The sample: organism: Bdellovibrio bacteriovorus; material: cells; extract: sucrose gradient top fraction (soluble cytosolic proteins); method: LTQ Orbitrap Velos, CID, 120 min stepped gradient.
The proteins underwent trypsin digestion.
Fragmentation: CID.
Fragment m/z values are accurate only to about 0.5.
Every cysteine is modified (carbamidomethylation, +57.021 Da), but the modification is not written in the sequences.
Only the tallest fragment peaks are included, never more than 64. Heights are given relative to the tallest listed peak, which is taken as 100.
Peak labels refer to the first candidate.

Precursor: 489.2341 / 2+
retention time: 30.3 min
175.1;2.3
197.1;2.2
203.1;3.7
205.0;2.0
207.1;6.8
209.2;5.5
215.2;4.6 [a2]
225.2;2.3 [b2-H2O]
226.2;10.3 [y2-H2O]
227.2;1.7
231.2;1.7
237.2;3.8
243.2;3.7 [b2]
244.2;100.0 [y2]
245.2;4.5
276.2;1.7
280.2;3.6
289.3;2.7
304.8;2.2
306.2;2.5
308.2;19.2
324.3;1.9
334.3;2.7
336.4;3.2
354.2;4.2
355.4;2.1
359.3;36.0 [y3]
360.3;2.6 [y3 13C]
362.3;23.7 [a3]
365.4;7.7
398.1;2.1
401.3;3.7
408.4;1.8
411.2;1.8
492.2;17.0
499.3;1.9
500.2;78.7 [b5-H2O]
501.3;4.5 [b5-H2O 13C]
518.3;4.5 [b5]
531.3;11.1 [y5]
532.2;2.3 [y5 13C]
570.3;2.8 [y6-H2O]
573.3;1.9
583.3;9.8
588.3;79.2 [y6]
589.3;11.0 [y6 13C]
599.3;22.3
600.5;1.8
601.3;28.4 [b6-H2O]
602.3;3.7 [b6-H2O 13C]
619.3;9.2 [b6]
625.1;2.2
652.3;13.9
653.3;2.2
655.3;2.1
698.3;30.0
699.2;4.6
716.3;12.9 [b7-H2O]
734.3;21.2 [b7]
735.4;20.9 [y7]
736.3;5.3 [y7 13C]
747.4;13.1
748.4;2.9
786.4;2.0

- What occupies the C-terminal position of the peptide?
  K (lysine).

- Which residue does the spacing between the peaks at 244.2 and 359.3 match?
  Between the peaks lies a gap of 115.1, matching aspartate (D), for which the residue mass is 115.0.

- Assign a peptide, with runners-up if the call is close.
  EIM(ox)GATDPK (very high, 99%)